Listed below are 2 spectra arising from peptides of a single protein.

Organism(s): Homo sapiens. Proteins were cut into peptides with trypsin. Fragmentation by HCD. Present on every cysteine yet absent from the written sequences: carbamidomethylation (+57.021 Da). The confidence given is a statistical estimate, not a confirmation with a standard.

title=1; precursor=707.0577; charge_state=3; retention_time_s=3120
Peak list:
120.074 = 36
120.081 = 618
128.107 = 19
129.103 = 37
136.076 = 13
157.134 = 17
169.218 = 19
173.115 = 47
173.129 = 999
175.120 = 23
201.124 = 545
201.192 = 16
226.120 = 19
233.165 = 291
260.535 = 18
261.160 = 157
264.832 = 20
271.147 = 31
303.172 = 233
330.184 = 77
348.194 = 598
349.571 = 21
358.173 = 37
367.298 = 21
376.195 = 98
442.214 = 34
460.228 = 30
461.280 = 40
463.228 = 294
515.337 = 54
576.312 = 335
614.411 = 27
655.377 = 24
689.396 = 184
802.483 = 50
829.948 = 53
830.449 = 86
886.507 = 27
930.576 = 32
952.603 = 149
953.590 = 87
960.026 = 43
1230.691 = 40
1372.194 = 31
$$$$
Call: SLFLSNGVAANDKLLLSSNR (high, 99%)
Annotated peaks:
120.081  imm F
173.129  a2+
175.120  y1+
201.124  b2+
233.165  internal-LF-CO
261.160  internal-LF
330.184  b3-H2O+
348.194  b3+
358.173  internal-NDK
376.195  y3+
461.280  b4+
463.228  y4+
576.312  y5+
689.396  y6+
802.483  y7+
829.948  y16++
830.449  y16++ iso1
930.576  y8+
960.026  y18++
1230.691  y11+

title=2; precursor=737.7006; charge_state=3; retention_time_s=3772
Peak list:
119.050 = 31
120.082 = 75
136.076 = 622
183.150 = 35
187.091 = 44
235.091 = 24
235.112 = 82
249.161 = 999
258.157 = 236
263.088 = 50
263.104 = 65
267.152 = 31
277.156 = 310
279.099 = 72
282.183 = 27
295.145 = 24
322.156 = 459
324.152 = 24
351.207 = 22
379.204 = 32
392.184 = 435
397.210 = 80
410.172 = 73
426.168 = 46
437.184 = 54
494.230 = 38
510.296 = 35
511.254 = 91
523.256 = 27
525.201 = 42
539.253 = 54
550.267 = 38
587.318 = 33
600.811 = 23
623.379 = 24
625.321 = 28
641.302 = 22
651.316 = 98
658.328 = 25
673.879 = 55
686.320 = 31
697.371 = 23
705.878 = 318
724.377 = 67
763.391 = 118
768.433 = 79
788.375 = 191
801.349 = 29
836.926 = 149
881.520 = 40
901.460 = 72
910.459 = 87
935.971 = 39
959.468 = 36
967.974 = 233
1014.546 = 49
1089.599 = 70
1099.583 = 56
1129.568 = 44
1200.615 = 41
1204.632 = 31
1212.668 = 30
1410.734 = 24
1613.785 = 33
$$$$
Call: LYDFFDPIADLIHTIDM[Oxidation]R (high, 99%)
Annotated peaks:
120.082  imm F
136.076  imm Y
249.161  a2+
258.157  y2-CH4SO+
263.104  internal-DF
267.152  internal-FF-CO
277.156  b2+
279.099  internal-YD
282.183  internal-PIA
295.145  internal-FF
322.156  y2+
392.184  b3+
397.210  internal-DPIA
410.172  internal-DFF
426.168  internal-YDF
437.184  y3+
510.296  internal-PIADL
511.254  a4+
525.201  internal-DFFD
539.253  b4+
550.267  y4+
587.318  y5-CH4SO+
600.811  y10++
623.379  internal-PIADLI
651.316  y5+
658.328  a5+
673.879  y12-CH4SO++
686.320  b5+
697.371  y12-NH3++
705.878  y12++
724.377  y6-CH4SO+
763.391  y13++
788.375  y6+
801.349  b6+
836.926  y14++
901.460  y7+
910.459  y15++
935.971  y16-CH4SO++
959.468  y16-NH3++
967.974  y16++
1014.546  y8+
1129.568  y9+
1200.615  y10+

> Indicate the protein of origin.
Dual specificity protein phosphatase 21 (DUSP21, Q9H596).

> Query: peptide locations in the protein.
SLFLSNGVAANDKLLLSSNR (28-47), LYDFFDPIADLIHTIDMR (81-98).

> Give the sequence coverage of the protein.
That is 38 of 190 residues, so 20%.